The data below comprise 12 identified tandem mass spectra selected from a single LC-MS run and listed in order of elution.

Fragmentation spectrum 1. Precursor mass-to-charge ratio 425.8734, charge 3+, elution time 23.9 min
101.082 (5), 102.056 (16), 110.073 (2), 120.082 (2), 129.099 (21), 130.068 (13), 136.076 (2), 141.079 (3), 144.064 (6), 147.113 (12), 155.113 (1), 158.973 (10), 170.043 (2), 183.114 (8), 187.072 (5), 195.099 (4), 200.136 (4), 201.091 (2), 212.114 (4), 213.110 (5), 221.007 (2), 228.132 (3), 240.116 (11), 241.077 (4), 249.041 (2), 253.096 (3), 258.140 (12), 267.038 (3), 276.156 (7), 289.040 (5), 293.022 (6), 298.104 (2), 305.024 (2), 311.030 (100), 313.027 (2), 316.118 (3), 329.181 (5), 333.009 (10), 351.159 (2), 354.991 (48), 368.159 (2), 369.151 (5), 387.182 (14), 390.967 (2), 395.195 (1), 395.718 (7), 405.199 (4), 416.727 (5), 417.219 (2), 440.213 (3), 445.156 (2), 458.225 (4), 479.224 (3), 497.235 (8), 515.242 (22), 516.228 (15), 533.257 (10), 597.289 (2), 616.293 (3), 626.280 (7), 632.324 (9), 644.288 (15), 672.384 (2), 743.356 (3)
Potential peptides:
1) KAEEGEVQEEK (99%)
Explained peaks:
101.082 5 none
102.056 16 immonium E
110.073 2 none
120.082 2 none
129.099 21 none
130.068 13 y2-NH3++
136.076 2 none
141.079 3 none
144.064 6 none
147.113 12 y1
155.113 1 none
158.973 10 none
170.043 2 none
183.114 8 b2-NH3
187.072 5 none
195.099 4 none
200.136 4 b2
201.091 2 none
212.114 4 none
213.110 5 none
221.007 2 none
228.132 3 none
240.116 11 none
241.077 4 none
249.041 2 none
253.096 3 none
258.140 12 y2-H2O
267.038 3 none
276.156 7 y2
289.040 5 none
293.022 6 none
298.104 2 none
305.024 2 none
311.030 100 none
313.027 2 none
316.118 3 none
329.181 5 b3
333.009 10 none
351.159 2 none
354.991 48 none
368.159 2 none
369.151 5 none
387.182 14 y3-H2O
390.967 2 none
395.195 1 none
395.718 7 none
405.199 4 y3
416.727 5 none
417.219 2 none
440.213 3 b4-H2O
445.156 2 int. EEGE
458.225 4 b4
479.224 3 none
497.235 8 b5-H2O
515.242 22 b5
516.228 15 y4-NH3
533.257 10 y4
597.289 2 none
616.293 3 a6
626.280 7 b6-H2O
632.324 9 y5
644.288 15 b6
672.384 2 none
743.356 3 b7

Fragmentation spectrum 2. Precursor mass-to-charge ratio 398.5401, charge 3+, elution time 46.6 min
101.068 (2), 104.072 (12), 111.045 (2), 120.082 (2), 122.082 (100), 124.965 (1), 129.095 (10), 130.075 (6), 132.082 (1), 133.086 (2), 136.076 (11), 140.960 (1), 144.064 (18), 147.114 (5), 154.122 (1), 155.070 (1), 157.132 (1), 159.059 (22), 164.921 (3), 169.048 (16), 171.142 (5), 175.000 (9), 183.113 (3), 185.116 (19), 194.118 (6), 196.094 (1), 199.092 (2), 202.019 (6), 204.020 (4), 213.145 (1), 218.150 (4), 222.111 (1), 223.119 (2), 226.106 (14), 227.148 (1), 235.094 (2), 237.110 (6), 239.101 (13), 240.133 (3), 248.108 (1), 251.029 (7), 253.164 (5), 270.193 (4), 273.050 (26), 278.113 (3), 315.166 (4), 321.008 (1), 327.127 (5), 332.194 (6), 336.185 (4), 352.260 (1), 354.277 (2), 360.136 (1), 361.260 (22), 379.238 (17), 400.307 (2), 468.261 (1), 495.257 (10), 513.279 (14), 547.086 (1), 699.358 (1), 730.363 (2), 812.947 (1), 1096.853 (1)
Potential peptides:
1) LRQDWYNAK (90%)
Explained peaks:
101.068 2 none
104.072 12 none
111.045 2 none
120.082 2 none
122.082 100 none
124.965 1 none
129.095 10 none
130.075 6 none
132.082 1 none
133.086 2 none
136.076 11 immonium Y
140.960 1 none
144.064 18 none
147.114 5 y1
154.122 1 none
155.070 1 none
157.132 1 none
159.059 22 none
164.921 3 none
169.048 16 none
171.142 5 none
175.000 9 none
183.113 3 none
185.116 19 none
194.118 6 none
196.094 1 none
199.092 2 none
202.019 6 none
204.020 4 none
213.145 1 none
218.150 4 y2
222.111 1 none
223.119 2 none
226.106 14 none
227.148 1 none
235.094 2 none
237.110 6 none
239.101 13 none
240.133 3 none
248.108 1 none
251.029 7 none
253.164 5 b2-NH3
270.193 4 b2
273.050 26 none
278.113 3 none
315.166 4 y3-NH3
321.008 1 none
327.127 5 none
332.194 6 y3
336.185 4 none
352.260 1 none
354.277 2 none
360.136 1 none
361.260 22 none
379.238 17 none
400.307 2 none
468.261 1 none
495.257 10 y4
513.279 14 b4
547.086 1 none
699.358 1 b5
730.363 2 none
812.947 1 none
1096.853 1 none

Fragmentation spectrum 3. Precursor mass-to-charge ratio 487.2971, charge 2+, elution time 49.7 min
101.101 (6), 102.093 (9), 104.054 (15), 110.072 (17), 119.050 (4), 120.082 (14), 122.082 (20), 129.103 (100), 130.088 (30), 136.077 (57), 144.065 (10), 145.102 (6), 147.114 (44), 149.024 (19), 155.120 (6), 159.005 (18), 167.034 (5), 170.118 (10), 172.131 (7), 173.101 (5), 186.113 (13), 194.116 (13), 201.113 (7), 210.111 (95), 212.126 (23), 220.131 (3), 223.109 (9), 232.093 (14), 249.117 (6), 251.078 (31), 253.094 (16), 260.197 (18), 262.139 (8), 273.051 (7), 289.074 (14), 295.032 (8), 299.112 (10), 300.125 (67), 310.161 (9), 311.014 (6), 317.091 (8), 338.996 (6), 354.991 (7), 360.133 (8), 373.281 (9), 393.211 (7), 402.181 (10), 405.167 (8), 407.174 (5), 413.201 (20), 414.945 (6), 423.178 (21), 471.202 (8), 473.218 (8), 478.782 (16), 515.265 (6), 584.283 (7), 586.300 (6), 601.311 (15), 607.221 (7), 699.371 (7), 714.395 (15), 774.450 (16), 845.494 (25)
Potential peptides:
1) KACNALLLK (99%)
Explained peaks:
101.101 6 none
102.093 9 none
104.054 15 none
110.072 17 none
119.050 4 none
120.082 14 none
122.082 20 none
129.103 100 y1-H2O
130.088 30 y1-NH3
136.077 57 none
144.065 10 none
145.102 6 none
147.114 44 y1
149.024 19 none
155.120 6 none
159.005 18 none
167.034 5 none
170.118 10 none
172.131 7 none
173.101 5 none
186.113 13 none
194.116 13 none
201.113 7 none
210.111 95 none
212.126 23 none
220.131 3 none
223.109 9 none
232.093 14 none
249.117 6 none
251.078 31 none
253.094 16 none
260.197 18 y2
262.139 8 none
273.051 7 none
289.074 14 none
295.032 8 none
299.112 10 none
300.125 67 none
310.161 9 none
311.014 6 none
317.091 8 none
338.996 6 none
354.991 7 none
360.133 8 none
373.281 9 y3
393.211 7 none
402.181 10 none
405.167 8 none
407.174 5 none
413.201 20 none
414.945 6 none
423.178 21 none
471.202 8 b5-NH3
473.218 8 none
478.782 16 precursor-NH3++
515.265 6 none
584.283 7 b6-NH3
586.300 6 none
601.311 15 b6
607.221 7 none
699.371 7 none
714.395 15 b7
774.450 16 y7
845.494 25 y8

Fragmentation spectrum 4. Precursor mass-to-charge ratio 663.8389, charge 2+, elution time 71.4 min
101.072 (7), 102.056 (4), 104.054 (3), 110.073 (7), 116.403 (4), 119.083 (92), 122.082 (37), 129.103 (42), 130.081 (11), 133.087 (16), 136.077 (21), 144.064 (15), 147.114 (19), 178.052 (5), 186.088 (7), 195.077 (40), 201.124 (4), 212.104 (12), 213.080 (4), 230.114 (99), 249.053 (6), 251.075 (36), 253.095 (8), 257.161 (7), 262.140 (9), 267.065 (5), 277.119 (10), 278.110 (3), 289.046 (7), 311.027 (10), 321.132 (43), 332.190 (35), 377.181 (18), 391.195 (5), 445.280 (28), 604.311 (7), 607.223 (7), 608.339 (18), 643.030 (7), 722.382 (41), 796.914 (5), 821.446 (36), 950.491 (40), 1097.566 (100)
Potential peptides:
1) TQFEVNYLGQK (99%)
Explained peaks:
101.072 7 immonium Q
102.056 4 immonium E
104.054 3 none
110.073 7 none
116.403 4 none
119.083 92 none
122.082 37 none
129.103 42 y1-H2O
130.081 11 none
133.087 16 none
136.077 21 immonium Y
144.064 15 none
147.114 19 y1
178.052 5 none
186.088 7 int. GQ
195.077 40 none
201.124 4 none
212.104 12 b2-H2O
213.080 4 none
230.114 99 b2
249.053 6 none
251.075 36 none
253.095 8 none
257.161 7 y2-H2O
262.140 9 none
267.065 5 none
277.119 10 int. FE
278.110 3 none
289.046 7 none
311.027 10 none
321.132 43 none
332.190 35 y3
377.181 18 b3
391.195 5 int. NYL
445.280 28 y4
604.311 7 y10-H2O++
607.223 7 none
608.339 18 y5
643.030 7 none
722.382 41 y6
796.914 5 none
821.446 36 y7
950.491 40 y8
1097.566 100 y9

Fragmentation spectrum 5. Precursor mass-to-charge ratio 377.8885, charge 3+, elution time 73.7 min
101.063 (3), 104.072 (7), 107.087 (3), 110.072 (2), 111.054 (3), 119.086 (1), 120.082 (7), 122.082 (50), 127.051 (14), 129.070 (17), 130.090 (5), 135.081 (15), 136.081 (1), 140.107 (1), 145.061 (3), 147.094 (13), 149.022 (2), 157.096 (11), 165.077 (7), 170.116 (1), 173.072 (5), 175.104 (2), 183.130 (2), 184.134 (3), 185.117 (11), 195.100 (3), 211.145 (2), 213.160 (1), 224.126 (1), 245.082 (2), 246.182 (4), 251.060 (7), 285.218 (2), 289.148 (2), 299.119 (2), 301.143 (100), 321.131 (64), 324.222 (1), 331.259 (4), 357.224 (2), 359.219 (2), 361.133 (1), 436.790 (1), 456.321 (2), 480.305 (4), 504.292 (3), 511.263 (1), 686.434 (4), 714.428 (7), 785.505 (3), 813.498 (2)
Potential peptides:
1) GDSIRFPIVK (90%)
Explained peaks:
101.063 3 none
104.072 7 none
107.087 3 none
110.072 2 none
111.054 3 none
119.086 1 none
120.082 7 immonium F
122.082 50 none
127.051 14 none
129.070 17 none
130.090 5 none
135.081 15 none
136.081 1 none
140.107 1 none
145.061 3 a2
147.094 13 none
149.022 2 none
157.096 11 none
165.077 7 none
170.116 1 none
173.072 5 none
175.104 2 none
183.130 2 none
184.134 3 none
185.117 11 none
195.100 3 none
211.145 2 none
213.160 1 none
224.126 1 none
245.082 2 none
246.182 4 y2
251.060 7 none
285.218 2 none
289.148 2 none
299.119 2 none
301.143 100 none
321.131 64 none
324.222 1 none
331.259 4 none
357.224 2 none
359.219 2 none
361.133 1 none
436.790 1 y7++
456.321 2 y4
480.305 4 y8++
504.292 3 none
511.263 1 b5-H2O
686.434 4 none
714.428 7 none
785.505 3 none
813.498 2 none

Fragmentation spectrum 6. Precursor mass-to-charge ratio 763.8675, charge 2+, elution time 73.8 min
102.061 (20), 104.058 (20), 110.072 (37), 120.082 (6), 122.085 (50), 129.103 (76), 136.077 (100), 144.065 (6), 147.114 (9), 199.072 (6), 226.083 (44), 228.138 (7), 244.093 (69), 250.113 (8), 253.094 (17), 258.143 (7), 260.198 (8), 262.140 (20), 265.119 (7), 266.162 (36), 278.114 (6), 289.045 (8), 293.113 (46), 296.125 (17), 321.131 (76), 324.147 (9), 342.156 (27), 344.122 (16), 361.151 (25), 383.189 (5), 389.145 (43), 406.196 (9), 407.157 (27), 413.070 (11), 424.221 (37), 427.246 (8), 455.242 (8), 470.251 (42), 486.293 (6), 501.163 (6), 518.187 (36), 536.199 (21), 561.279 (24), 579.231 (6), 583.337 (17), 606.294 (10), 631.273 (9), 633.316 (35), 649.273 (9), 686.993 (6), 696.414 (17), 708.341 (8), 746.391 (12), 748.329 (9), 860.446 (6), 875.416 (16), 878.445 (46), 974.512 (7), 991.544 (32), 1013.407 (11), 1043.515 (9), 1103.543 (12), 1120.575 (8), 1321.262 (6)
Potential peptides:
1) ENYELIGFHKYN (99%)
Explained peaks:
102.061 20 none
104.058 20 none
110.072 37 immonium H
120.082 6 immonium F
122.085 50 none
129.103 76 none
136.077 100 immonium Y
144.065 6 none
147.114 9 none
199.072 6 none
226.083 44 b2-H2O
228.138 7 none
244.093 69 b2
250.113 8 none
253.094 17 none
258.143 7 none
260.198 8 none
262.140 20 none
265.119 7 int. YE-CO
266.162 36 int. HK
278.114 6 y2-H2O
289.045 8 none
293.113 46 int. YE
296.125 17 y2
321.131 76 none
324.147 9 none
342.156 27 int. GFH
344.122 16 none
361.151 25 none
383.189 5 y6++
389.145 43 b3-H2O
406.196 9 int. YEL
407.157 27 b3
413.070 11 none
424.221 37 y3
427.246 8 none
455.242 8 int. IGFH
470.251 42 int. GFHK
486.293 6 none
501.163 6 none
518.187 36 b4-H2O
536.199 21 b4
561.279 24 y4
579.231 6 none
583.337 17 none
606.294 10 none
631.273 9 b5-H2O
633.316 35 y10-H2O++
649.273 9 b5
686.993 6 none
696.414 17 none
708.341 8 y5
746.391 12 none
748.329 9 y6-NH3
860.446 6 none
875.416 16 none
878.445 46 y7
974.512 7 y8-NH3
991.544 32 y8
1013.407 11 none
1043.515 9 none
1103.543 12 y9-NH3
1120.575 8 y9
1321.262 6 none

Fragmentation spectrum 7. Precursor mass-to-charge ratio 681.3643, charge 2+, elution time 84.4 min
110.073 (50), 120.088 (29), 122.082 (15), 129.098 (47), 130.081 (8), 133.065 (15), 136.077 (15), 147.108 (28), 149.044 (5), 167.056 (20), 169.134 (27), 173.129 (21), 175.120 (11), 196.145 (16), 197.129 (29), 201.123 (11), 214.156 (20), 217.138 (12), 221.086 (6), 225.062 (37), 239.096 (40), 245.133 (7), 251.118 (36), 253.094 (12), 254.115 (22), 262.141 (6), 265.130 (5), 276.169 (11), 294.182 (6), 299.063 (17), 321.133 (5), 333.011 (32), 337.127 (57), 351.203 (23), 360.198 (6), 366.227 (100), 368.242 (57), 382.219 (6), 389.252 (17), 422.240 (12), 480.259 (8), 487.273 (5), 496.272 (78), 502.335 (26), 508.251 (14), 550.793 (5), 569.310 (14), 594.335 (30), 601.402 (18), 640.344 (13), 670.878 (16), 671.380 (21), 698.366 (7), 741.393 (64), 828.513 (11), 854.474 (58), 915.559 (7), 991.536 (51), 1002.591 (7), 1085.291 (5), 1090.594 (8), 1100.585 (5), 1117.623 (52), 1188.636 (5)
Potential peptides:
1) SSPVHLTAFAGFK (99%)
Explained peaks:
110.073 50 immonium H
120.088 29 none
122.082 15 none
129.098 47 none
130.081 8 none
133.065 15 none
136.077 15 none
147.108 28 none
149.044 5 none
167.056 20 none
169.134 27 none
173.129 21 none
175.120 11 none
196.145 16 none
197.129 29 none
201.123 11 none
214.156 20 none
217.138 12 none
221.086 6 none
225.062 37 none
239.096 40 none
245.133 7 none
251.118 36 none
253.094 12 none
254.115 22 b3-H2O
262.141 6 none
265.130 5 none
276.169 11 y2-H2O
294.182 6 y2
299.063 17 none
321.133 5 none
333.011 32 none
337.127 57 none
351.203 23 y3
360.198 6 none
366.227 100 none
368.242 57 none
382.219 6 none
389.252 17 none
422.240 12 y4
480.259 8 a5
487.273 5 none
496.272 78 y9++
502.335 26 none
508.251 14 b5
550.793 5 none
569.310 14 y5
594.335 30 y11++
601.402 18 none
640.344 13 y6
670.878 16 none
671.380 21 none
698.366 7 none
741.393 64 y7
828.513 11 none
854.474 58 y8
915.559 7 none
991.536 51 y9
1002.591 7 none
1085.291 5 none
1090.594 8 none
1100.585 5 none
1117.623 52 none
1188.636 5 none

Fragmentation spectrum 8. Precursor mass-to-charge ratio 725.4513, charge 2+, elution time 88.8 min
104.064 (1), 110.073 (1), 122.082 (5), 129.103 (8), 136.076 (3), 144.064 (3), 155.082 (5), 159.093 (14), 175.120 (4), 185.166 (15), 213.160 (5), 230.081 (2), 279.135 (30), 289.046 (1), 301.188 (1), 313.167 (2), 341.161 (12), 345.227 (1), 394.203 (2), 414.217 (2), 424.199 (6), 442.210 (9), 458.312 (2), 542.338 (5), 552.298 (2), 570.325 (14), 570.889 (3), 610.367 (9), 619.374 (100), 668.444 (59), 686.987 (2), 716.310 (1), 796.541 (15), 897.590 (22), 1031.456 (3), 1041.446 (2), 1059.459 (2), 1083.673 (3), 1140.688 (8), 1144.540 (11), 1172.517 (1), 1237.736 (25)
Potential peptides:
1) LVPGWTKPIIIGR (99%)
Explained peaks:
104.064 1 none
110.073 1 none
122.082 5 none
129.103 8 none
136.076 3 none
144.064 3 none
155.082 5 int. PG
159.093 14 immonium W
175.120 4 y1
185.166 15 a2
213.160 5 b2
230.081 2 none
279.135 30 none
289.046 1 none
301.188 1 none
313.167 2 none
341.161 12 int. PGW
345.227 1 y3
394.203 2 none
414.217 2 none
424.199 6 none
442.210 9 int. PGWT
458.312 2 y4
542.338 5 y9++
552.298 2 none
570.325 14 none
570.889 3 none
610.367 9 y11-H2O++
619.374 100 y11++
668.444 59 y6
686.987 2 none
716.310 1 none
796.541 15 y7
897.590 22 y8
1031.456 3 none
1041.446 2 none
1059.459 2 none
1083.673 3 y9
1140.688 8 y10
1144.540 11 none
1172.517 1 none
1237.736 25 y11

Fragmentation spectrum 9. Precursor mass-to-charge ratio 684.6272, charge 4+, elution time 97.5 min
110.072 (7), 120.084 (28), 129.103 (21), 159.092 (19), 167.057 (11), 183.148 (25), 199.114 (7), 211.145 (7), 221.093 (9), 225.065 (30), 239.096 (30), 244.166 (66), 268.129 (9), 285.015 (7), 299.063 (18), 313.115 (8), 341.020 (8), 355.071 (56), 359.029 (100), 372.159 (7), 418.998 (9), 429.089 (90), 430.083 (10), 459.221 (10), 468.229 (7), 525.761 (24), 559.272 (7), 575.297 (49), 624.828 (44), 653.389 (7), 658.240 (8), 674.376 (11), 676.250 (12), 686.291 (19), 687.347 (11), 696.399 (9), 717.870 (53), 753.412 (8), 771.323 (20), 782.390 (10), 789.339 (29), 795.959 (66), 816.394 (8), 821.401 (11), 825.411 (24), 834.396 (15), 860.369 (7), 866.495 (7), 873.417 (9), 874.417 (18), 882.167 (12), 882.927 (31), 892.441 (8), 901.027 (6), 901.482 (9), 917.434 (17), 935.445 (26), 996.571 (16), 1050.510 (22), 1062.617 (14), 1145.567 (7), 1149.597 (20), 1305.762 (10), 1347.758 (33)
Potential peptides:
1) KAETEQFTPIPTSPVLGPIKIEDPK (90%)
Explained peaks:
110.072 7 none
120.084 28 none
129.103 21 y1-H2O
159.092 19 none
167.057 11 none
183.148 25 none
199.114 7 none
211.145 7 none
221.093 9 none
225.065 30 none
239.096 30 none
244.166 66 y2
268.129 9 none
285.015 7 none
299.063 18 none
313.115 8 none
341.020 8 none
355.071 56 none
359.029 100 none
372.159 7 none
418.998 9 none
429.089 90 none
430.083 10 none
459.221 10 b8-H2O++
468.229 7 b8++
525.761 24 none
559.272 7 b5
575.297 49 none
624.828 44 none
653.389 7 y12++
658.240 8 none
674.376 11 none
676.250 12 none
686.291 19 none
687.347 11 none
696.399 9 none
717.870 53 none
753.412 8 none
771.323 20 none
782.390 10 none
789.339 29 none
795.959 66 y15++
816.394 8 b7-H2O
821.401 11 none
825.411 24 none
834.396 15 b7
860.369 7 none
866.495 7 none
873.417 9 none
874.417 18 none
882.167 12 none
882.927 31 none
892.441 8 none
901.027 6 y17++
901.482 9 none
917.434 17 b8-H2O
935.445 26 b8
996.571 16 y9
1050.510 22 none
1062.617 14 none
1145.567 7 b10
1149.597 20 none
1305.762 10 y12
1347.758 33 none

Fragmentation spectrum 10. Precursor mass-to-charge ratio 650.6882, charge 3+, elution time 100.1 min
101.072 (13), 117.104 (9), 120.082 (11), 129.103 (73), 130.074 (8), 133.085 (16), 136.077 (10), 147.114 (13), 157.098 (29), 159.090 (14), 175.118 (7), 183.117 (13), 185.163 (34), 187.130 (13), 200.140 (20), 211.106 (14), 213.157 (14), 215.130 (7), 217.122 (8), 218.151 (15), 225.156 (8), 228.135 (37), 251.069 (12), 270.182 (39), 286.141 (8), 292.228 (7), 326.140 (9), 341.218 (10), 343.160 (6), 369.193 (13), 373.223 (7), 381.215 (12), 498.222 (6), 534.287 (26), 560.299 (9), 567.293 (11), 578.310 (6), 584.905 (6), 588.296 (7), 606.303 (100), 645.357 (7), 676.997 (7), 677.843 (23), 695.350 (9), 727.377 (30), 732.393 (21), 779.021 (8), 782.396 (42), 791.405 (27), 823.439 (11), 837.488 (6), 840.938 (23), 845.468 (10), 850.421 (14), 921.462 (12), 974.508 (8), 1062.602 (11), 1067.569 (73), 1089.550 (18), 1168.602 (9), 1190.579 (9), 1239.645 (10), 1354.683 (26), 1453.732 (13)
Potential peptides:
1) GVIVQVDATPFKQWYAK (99%)
Explained peaks:
101.072 13 immonium Q
117.104 9 none
120.082 11 immonium F
129.103 73 a2
130.074 8 none
133.085 16 none
136.077 10 immonium Y
147.114 13 y1
157.098 29 b2
159.090 14 immonium W
175.118 7 none
183.117 13 none
185.163 34 none
187.130 13 none
200.140 20 y2-H2O
211.106 14 none
213.157 14 none
215.130 7 none
217.122 8 none
218.151 15 y2
225.156 8 none
228.135 37 int. VQ
251.069 12 none
270.182 39 b3
286.141 8 int. VDA
292.228 7 none
326.140 9 none
341.218 10 int. IVQ
343.160 6 int. QVD
369.193 13 none
373.223 7 int. PFK
381.215 12 y3
498.222 6 none
534.287 26 y8++
560.299 9 none
567.293 11 y4
578.310 6 none
584.905 6 none
588.296 7 none
606.303 100 int. KQWY
645.357 7 none
676.997 7 none
677.843 23 y11++
695.350 9 y5
727.377 30 y12++
732.393 21 none
779.021 8 none
782.396 42 y13-H2O++
791.405 27 y13++
823.439 11 y6
837.488 6 none
840.938 23 y14++
845.468 10 none
850.421 14 int. PFKQWY
921.462 12 none
974.508 8 none
1062.602 11 none
1067.569 73 y8
1089.550 18 none
1168.602 9 y9
1190.579 9 none
1239.645 10 y10
1354.683 26 y11
1453.732 13 y12

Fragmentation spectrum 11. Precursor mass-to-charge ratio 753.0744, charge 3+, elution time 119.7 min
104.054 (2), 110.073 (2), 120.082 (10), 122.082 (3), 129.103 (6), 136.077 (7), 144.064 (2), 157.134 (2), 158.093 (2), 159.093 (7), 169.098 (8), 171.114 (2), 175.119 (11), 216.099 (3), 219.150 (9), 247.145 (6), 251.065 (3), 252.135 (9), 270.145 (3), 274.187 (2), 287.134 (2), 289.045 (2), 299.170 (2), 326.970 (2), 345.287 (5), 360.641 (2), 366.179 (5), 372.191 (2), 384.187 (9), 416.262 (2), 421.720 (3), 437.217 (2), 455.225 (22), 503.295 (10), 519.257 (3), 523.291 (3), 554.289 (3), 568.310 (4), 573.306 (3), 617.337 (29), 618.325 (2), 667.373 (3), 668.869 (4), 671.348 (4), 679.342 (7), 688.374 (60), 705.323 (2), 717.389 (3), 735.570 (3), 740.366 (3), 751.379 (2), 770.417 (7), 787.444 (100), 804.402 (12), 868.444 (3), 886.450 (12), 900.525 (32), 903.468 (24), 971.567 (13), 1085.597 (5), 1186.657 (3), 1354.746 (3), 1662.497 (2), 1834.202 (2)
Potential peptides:
1) VFGSNLWVPATNAIVANSAAVR (99%)
Explained peaks:
104.054 2 none
110.073 2 none
120.082 10 immonium F
122.082 3 none
129.103 6 none
136.077 7 none
144.064 2 none
157.134 2 none
158.093 2 y1-NH3
159.093 7 immonium W
169.098 8 int. PA
171.114 2 int. VA
175.119 11 y1
216.099 3 int. TN
219.150 9 a2
247.145 6 b2
251.065 3 none
252.135 9 int. PAT-H2O
270.145 3 int. PAT
274.187 2 y2
287.134 2 int. ATN
289.045 2 none
299.170 2 int. NAI
326.970 2 none
345.287 5 none
360.641 2 none
366.179 5 none
372.191 2 int. GSNL
384.187 9 int. PATN
416.262 2 y4
421.720 3 none
437.217 2 none
455.225 22 int. PATNA
503.295 10 y5
519.257 3 none
523.291 3 none
554.289 3 none
568.310 4 int. PATNAI
573.306 3 none
617.337 29 y6
618.325 2 b6
667.373 3 none
668.869 4 y14-H2O++
671.348 4 y7-NH3
679.342 7 none
688.374 60 y7
705.323 2 none
717.389 3 none
735.570 3 none
740.366 3 none
751.379 2 none
770.417 7 y8-NH3
787.444 100 y8
804.402 12 b7
868.444 3 none
886.450 12 b8-NH3
900.525 32 y9
903.468 24 b8
971.567 13 y10
1085.597 5 y11
1186.657 3 y12
1354.746 3 y14
1662.497 2 none
1834.202 2 none

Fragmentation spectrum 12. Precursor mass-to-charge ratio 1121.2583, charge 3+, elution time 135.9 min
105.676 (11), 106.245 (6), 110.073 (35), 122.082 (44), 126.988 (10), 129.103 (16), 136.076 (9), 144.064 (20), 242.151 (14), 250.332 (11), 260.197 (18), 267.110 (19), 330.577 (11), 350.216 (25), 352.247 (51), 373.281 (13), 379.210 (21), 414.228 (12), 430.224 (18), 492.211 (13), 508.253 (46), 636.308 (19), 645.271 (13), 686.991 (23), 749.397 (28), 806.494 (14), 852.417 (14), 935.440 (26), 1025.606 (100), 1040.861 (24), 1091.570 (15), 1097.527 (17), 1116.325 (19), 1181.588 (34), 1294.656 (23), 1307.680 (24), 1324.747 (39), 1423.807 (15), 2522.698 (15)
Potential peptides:
1) LQHEQLADFVIADCNQLVNGKPENALQILK (90%)
Explained peaks:
105.676 11 none
106.245 6 none
110.073 35 immonium H
122.082 44 none
126.988 10 none
129.103 16 y1-H2O
136.076 9 none
144.064 20 none
242.151 14 b2
250.332 11 none
260.197 18 y2
267.110 19 int. HE
330.577 11 none
350.216 25 none
352.247 51 none
373.281 13 y3
379.210 21 b3
414.228 12 none
430.224 18 none
492.211 13 none
508.253 46 b4
636.308 19 b5
645.271 13 none
686.991 23 none
749.397 28 b6
806.494 14 none
852.417 14 none
935.440 26 b8
1025.606 100 y9
1040.861 24 none
1091.570 15 none
1097.527 17 none
1116.325 19 none
1181.588 34 b10
1294.656 23 b11
1307.680 24 none
1324.747 39 y12
1423.807 15 y13
2522.698 15 none

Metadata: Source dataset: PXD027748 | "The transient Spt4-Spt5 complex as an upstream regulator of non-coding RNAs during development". The sample under study is from Paramecium tetraurelia. The study examines the role of the Spt4-Spt5 elongation complex in germline non-coding transcription during meiosis in Paramecium tetraurelia. Cells expressing 3xFLAG-tagged Spt4mB or Spt5m, and control cells, were harvested at the start of the sexual cycle, and anti-FLAG pull-downs were analysed by mass spectrometry to identify interacting proteins. Sample conditions: material: whole-cell extract; time: beginning of sexual cycle (meiosis); medium: WGP medium, then starved; extract: anti-FLAG immunoprecipitate. The enzyme used for digestion was trypsin. The measurements were made on Q Exactive.